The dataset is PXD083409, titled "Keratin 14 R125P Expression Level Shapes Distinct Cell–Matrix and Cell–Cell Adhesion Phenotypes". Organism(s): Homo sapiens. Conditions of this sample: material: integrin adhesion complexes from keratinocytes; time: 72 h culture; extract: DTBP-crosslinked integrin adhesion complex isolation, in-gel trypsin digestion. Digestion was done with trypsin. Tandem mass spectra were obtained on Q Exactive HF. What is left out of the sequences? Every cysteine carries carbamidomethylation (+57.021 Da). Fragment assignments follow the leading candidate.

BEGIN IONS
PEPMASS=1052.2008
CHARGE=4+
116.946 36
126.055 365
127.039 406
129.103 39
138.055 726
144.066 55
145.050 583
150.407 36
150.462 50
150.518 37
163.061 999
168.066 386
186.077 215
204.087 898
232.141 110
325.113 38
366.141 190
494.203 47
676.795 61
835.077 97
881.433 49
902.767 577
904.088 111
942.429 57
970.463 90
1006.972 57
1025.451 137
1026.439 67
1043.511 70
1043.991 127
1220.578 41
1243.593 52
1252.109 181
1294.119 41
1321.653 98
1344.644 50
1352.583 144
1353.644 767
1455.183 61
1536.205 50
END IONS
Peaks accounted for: 232.141: y2, 494.203: y4, 1352.583: y12, 676.795: y12++, 942.429: y18++, 138.055: oxonium HexNAc fragment, 144.066: oxonium HexNAc fragment, 168.066: oxonium HexNAc-2H2O, 186.077: oxonium HexNAc-H2O, 204.087: oxonium HexNAc, 366.141: oxonium HexHexNAc, 902.767: Y1+++, 970.463: Y2+++, 1353.644: Y1++, 1455.183: Y2++, 1536.205: Y3++
Putative peptide: LN(HexNAc2Hex8)YTKGATSSKPETPGVYDM(ox)DGR 90%
Precursor error: +5.5 ppm
Backbone bonds with an ion: 4 of 22
Taxon: Homo sapiens
Precursor neutral mass: 4204.774 Da
Residues the ladder does not order: L1-K5, G6-K11, P12-D19, M20-D21, G22-R23